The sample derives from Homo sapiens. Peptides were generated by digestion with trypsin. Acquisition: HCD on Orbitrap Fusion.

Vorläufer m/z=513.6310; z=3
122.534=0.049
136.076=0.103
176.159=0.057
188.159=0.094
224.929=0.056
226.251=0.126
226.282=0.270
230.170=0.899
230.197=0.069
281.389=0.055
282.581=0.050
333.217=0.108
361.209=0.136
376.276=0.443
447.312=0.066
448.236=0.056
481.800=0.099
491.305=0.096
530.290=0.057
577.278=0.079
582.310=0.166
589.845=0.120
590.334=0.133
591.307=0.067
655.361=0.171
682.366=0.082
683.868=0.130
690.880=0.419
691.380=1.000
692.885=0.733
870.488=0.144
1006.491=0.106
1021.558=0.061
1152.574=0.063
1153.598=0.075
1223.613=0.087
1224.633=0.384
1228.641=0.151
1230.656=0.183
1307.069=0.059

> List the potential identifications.
[TMT6plex]-MSENK[TMT6plex]DK[TMT6plex], 95%

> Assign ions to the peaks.
230.170 (whole tag), 333.217 (a1), 361.209 (b1), 376.276 (y1), 448.236 (b2), 481.800 (y4^2), 491.305 (y2), 577.278 (b3), 582.310 (b6^2), 589.845 (y6^2)

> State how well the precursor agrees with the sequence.
The theoretical value, m/z 513.6320, yields a relative error of -2.0 ppm.

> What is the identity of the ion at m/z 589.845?
Assignment for m/z 589.845: y6^2, i.e. the last 6 residues (SENKDK), charge 2+.

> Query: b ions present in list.
b1, b2, b3 and b6.